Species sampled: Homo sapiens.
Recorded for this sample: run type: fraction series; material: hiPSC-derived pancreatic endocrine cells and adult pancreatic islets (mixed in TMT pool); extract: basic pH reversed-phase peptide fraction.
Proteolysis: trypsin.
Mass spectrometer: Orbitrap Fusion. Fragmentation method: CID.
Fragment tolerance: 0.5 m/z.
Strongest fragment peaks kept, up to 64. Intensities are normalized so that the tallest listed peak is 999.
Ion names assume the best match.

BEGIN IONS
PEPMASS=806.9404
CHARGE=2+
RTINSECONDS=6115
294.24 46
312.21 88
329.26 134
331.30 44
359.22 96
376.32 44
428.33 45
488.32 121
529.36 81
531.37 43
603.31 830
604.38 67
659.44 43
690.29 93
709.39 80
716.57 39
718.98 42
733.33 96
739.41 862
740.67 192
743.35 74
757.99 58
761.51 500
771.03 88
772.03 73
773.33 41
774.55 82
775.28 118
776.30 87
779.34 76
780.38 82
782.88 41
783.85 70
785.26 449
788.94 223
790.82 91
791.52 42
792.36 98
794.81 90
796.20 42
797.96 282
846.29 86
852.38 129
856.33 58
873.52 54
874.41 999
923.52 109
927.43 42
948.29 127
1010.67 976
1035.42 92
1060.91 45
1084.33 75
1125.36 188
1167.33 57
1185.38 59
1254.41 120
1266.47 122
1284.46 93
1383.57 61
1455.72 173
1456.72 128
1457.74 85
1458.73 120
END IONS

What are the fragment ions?
874.41 -> b6 | 1010.67 -> y10 | 739.41 -> y7 | 603.31 -> b3 | 761.51 -> b5 | 797.96 -> p-H2O²⁺ | 1125.36 -> y11 | 329.26 -> y3 | 852.38 -> y8 | 488.32 -> b2 | 1254.41 -> y12 | 923.52 -> y9 | 359.22 -> b1 | 733.33 -> a5 | 1284.46 -> b10 | 690.29 -> b4 | 312.21 -> y3-NH3 | 529.36 -> y5 | 743.35 -> b5-H2O | 604.38 -> b3 13C | 856.33 -> b6-H2O | 428.33 -> y4 | 331.30 -> a1

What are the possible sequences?
(tmt)-EEDSAIPITVPGR
Posterior probability: 0.99

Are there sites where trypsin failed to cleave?
None were missed.